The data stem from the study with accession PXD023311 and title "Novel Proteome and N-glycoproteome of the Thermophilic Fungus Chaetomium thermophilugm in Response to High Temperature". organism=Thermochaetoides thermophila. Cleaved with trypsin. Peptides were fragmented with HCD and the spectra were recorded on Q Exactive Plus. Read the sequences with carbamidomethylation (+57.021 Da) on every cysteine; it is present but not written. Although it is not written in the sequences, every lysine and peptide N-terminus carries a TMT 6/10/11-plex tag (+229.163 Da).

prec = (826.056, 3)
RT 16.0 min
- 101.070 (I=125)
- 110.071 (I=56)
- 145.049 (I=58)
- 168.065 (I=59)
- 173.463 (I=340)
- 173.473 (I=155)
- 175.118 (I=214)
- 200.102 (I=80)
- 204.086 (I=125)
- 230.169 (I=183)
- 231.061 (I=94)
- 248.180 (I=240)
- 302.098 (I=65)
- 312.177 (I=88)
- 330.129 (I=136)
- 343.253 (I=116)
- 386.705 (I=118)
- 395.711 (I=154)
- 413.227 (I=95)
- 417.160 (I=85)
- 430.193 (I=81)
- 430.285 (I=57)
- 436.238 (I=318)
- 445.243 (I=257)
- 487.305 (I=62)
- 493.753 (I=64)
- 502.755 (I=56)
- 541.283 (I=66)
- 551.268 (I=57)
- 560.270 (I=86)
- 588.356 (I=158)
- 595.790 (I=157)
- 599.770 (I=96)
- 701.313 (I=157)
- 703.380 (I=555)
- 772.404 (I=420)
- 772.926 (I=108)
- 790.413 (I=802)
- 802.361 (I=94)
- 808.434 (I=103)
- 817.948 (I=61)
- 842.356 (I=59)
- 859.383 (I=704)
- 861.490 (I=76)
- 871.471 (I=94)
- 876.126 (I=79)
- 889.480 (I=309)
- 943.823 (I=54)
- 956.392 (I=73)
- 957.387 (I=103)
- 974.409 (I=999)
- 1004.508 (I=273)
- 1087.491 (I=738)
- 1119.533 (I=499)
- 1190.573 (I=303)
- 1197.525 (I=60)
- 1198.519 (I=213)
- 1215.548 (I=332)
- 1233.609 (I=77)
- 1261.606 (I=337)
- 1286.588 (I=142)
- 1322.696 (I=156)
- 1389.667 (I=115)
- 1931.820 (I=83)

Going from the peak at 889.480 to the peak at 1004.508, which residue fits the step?
Observed difference: 115.028. Matching residue: aspartate (D). Residue mass: 115.027.

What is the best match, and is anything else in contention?
ISGTDSVDDAAQLDGTCQTHR (prob. 99%)

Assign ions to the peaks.
101.070: Imm-Q
110.071: Imm-H
175.118: y1
200.102: int AQ
230.169: cleaved tag
231.061: int DD
302.098: int DDA
312.177: y2
330.129: int VDD
343.253: b1
413.227: y3
417.160: int DSVD
430.193: y7^2
430.285: b2
487.305: b3
541.283: y4
588.356: b4
599.770: y10-17^2
701.313: y5
703.380: b5
772.404: b6-18
790.413: b6
802.361: y6
842.356: y7-17
859.383: y7
861.490: a7
871.471: b7-18
889.480: b7
956.392: y8-18
957.387: y8-17
974.409: y8
1004.508: b8
1087.491: y9
1119.533: b9
1190.573: b10
1198.519: y10-17
1215.548: y10
1233.609: a11
1261.606: b11
1286.588: y11
1389.667: b12